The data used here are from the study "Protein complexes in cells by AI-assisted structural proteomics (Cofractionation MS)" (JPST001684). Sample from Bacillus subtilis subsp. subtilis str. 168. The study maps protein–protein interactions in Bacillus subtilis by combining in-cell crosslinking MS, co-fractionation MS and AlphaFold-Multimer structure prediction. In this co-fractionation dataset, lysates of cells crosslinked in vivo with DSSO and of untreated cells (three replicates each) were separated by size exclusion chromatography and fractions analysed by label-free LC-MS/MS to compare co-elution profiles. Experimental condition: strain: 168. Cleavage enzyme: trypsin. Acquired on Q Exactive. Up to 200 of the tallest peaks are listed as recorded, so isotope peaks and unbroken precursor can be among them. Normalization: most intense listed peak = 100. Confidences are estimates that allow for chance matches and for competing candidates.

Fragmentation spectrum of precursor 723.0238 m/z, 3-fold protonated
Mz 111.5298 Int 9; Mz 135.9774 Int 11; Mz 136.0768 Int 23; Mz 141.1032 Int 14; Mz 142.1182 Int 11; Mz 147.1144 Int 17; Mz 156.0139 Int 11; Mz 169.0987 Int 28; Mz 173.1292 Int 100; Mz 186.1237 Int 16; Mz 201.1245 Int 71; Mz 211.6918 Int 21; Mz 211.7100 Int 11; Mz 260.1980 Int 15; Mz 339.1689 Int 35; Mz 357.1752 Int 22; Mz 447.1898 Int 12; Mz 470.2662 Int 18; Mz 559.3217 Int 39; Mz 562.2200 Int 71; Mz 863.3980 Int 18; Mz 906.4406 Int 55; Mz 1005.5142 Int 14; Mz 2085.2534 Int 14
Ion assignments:
- imm(Y), 136.0768
- internal PA-CO, 141.1032
- y1+, 147.1144
- internal PA, 169.0987
- a2+, 173.1292
- b2+, 201.1245
- y2+, 260.1980
- b4-H2O+, 357.1752
- internal PAYD, 447.1898
- b5-H2O+, 470.2662
- y5+, 559.3217
- internal PAYDD, 562.2200
- y8+, 906.4406
- y9+, 1005.5142
Candidates, best first:
1) SLSSIPAYDDIVDTMGQNLK: fairly confident, 90%
PTMs: none | Intensity explained: 76% | Cleavages seen: 6 of 19 | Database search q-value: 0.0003 | Protein match: Polyisoprenyl-teichoic acid--peptidoglycan teichoic acid transferase TagT (tagT, Q7WY78) | Protein positions: 244-263 | Order not shown by the fragments: S1-L2, S3-I11, D13-M15, G16-N18